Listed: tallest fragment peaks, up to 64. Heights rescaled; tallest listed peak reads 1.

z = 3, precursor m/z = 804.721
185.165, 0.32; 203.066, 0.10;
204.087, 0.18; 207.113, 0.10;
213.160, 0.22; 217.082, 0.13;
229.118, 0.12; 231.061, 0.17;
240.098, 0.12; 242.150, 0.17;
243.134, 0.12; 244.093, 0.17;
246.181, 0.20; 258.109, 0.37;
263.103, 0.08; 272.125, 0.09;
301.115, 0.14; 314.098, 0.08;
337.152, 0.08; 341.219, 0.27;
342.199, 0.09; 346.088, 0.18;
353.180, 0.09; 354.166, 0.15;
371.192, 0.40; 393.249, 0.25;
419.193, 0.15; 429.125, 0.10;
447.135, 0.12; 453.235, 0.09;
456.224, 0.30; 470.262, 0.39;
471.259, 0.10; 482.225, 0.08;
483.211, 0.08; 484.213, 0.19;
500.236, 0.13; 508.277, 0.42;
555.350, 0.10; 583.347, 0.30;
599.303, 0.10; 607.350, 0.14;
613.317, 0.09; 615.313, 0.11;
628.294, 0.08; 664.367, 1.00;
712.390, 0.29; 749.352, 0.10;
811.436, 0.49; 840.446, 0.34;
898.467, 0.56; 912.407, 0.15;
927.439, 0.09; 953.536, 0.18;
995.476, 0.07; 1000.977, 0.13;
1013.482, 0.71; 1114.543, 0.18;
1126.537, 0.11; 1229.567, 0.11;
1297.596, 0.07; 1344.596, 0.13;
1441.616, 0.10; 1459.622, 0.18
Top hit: VLQELEQIDDDTDSFGVDFVK
Est. probability: 99%
Other candidates: none close
Mods: none | Theoretical neutral mass: 2411.1380 Da | Intensity explained: 71% | Backbone bonds with an ion: 17 of 20 | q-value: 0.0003 | From protein: Thioredoxin domain-containing protein (PSYICH_LOCUS13822, A0A9P0DBS1) | Location: 60-80 | Species: Psylliodes chrysocephalus | Observed mass: 2411.141 Da | Order not fixed by the main ion series: V1-L2, T12-D13, V20-K21
Ions assigned:
m/z 185.165: a2
m/z 203.066: DS internal
m/z 213.160: b2
m/z 217.082: DT internal
m/z 229.118: ID internal
m/z 231.061: DD internal
m/z 240.098: QE-H2O internal
m/z 242.150: LQ internal
m/z 243.134: EL internal
m/z 246.181: y2
m/z 258.109: QE internal
m/z 263.103: DF internal
m/z 272.125: GVD internal
m/z 341.219: b3
m/z 346.088: DDD internal
m/z 353.180: LQE-H2O internal
m/z 371.192: LQE internal
m/z 393.249: y3
m/z 419.193: FGVD internal
m/z 447.135: DDDT internal
m/z 453.235: b4-NH3
m/z 470.262: b4
m/z 500.236: QELE internal
m/z 508.277: y4
m/z 555.350: a5
m/z 583.347: b5
m/z 607.350: y5
m/z 664.367: y6
m/z 712.390: b6
m/z 811.436: y7
m/z 840.446: b7
m/z 898.467: y8
m/z 953.536: b8
m/z 995.476: y9-H2O
m/z 1114.543: y10
m/z 1229.567: y11
m/z 1344.596: y12
m/z 1441.616: y13-H2O
m/z 1459.622: y13

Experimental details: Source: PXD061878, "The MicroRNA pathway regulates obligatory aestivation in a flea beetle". The sample was taken from Psylliodes chrysocephalus. The protein sample was treated with trypsin for digestion. For these measurements the instrument was Q Exactive and fragmentation was done by HCD.